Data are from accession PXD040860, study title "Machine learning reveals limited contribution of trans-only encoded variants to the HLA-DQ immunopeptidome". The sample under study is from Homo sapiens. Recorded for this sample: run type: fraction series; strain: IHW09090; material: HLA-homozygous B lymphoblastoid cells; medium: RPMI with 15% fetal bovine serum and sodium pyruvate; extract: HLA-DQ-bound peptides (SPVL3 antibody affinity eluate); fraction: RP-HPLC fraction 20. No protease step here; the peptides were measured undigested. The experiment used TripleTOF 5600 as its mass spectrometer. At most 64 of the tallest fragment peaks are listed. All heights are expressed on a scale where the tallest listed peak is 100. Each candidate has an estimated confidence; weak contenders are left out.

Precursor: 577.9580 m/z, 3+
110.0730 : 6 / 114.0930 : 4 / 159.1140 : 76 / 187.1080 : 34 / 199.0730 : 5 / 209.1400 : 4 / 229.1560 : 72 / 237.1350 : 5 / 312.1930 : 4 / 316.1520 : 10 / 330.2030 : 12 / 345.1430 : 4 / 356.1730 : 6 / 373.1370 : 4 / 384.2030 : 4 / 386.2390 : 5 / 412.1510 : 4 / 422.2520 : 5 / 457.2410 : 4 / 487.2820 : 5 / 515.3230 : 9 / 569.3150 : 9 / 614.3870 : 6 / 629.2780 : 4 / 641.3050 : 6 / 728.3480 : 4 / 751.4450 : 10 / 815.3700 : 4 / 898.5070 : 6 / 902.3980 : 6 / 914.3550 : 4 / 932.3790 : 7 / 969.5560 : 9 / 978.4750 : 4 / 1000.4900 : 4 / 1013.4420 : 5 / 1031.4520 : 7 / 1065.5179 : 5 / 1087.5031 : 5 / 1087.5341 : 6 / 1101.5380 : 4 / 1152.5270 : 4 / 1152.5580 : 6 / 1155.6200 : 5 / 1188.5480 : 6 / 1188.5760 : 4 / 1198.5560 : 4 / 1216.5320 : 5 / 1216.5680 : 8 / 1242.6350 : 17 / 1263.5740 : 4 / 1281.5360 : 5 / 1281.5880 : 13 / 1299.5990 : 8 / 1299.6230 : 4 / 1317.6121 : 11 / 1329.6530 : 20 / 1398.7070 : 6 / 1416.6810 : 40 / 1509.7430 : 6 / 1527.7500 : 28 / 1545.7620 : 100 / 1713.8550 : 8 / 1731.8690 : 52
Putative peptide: SVESSSGEAFHVGKTPI [99%]
Mods: none | Error: +2.7 ppm | Intensity explained: 67% | Bond coverage: 11 of 16 | Protein match: Alpha-2-HS-glycoprotein (AHSG, P12763) | Taxon: Bos taurus
Peak assignments: 110.0730 is imm(H); 114.0930 is y1-H2O; 159.1140 is a2; 187.1080 is b2; 209.1400 is int(HV-CO); 229.1560 is y2; 237.1350 is int(HV); 312.1930 is y3-H2O; 316.1520 is b3; 330.2030 is y3; 345.1430 is int(SGEA); 356.1730 is int(AFH); 384.2030 is int(FHV); 386.2390 is int(VGKT); 422.2520 is int(HVGK); 515.3230 is y5; 569.3150 is y11-H2O²⁺; 614.3870 is y6; 751.4450 is y7; 898.5070 is y8; 969.5560 is y9; 1155.6200 is y11; 1242.6350 is y12; 1398.7070 is y14-H2O; 1527.7500 is y15-H2O; 1545.7620 is y15; 1731.8690 is prec